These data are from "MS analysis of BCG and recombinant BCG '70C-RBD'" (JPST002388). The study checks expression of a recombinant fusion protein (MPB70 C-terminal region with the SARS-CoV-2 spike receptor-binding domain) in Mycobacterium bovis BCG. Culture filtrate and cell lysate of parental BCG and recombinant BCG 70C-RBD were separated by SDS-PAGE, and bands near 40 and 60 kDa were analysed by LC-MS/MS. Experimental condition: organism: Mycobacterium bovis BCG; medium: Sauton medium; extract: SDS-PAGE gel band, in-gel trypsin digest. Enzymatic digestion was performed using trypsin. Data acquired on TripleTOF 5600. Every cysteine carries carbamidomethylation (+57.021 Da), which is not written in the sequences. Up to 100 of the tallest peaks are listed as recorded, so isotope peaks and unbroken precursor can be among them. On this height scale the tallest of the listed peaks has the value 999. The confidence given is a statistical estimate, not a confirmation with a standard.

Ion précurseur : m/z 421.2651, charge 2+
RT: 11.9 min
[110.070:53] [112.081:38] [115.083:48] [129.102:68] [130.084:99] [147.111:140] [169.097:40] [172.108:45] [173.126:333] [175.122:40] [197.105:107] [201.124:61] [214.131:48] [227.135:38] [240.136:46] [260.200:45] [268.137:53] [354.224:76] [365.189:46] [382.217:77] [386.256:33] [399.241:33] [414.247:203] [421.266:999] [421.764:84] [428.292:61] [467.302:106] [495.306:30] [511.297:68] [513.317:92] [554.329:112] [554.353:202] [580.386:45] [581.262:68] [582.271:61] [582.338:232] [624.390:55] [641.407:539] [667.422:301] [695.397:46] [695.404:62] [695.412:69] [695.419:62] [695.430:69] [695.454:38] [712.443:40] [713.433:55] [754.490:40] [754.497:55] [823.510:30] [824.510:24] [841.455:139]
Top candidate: SLGRPAIK
Assignment confidence: confident
Molecular formula: C37H68N12O10
Mass error: -3.0 ppm
Residues whose order the peaks leave open: G3-R4
What each peak is:
129.102	y1-18
147.111	y1
169.097	PA internal
173.126	a2
201.124	b2
214.131	GR internal
240.136	b3-18
260.200	y2
382.217	GRPA internal
414.247	b4
421.266	precursor^2
421.764	precursor^2+i
428.292	y4
511.297	b5
582.338	b6
624.390	y6-17
641.407	y6
667.422	a7
695.419	b7
754.497	y7